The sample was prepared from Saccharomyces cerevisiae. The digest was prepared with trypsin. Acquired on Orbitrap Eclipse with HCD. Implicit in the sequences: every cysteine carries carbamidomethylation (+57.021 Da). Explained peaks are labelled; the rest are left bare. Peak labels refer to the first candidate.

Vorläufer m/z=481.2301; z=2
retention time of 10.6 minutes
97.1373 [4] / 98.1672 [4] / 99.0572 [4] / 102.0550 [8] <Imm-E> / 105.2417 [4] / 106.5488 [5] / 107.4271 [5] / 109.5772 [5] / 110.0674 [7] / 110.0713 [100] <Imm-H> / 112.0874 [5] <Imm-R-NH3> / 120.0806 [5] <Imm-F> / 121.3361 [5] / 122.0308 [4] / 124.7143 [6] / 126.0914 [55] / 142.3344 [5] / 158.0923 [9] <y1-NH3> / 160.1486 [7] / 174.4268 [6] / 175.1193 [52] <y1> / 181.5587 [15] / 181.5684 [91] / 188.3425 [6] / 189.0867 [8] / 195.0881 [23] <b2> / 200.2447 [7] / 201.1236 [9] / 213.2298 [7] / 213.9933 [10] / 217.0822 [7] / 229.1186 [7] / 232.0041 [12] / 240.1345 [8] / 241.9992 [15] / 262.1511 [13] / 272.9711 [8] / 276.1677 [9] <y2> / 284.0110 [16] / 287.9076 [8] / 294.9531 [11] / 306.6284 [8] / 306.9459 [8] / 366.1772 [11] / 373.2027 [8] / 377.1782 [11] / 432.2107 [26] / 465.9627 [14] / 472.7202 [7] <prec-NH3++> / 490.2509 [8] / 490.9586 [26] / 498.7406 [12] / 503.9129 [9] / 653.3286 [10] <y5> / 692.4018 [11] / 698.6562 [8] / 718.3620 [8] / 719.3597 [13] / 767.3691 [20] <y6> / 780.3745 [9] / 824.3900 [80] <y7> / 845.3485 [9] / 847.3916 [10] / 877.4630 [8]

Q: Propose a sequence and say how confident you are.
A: HGNTEFTR - 95%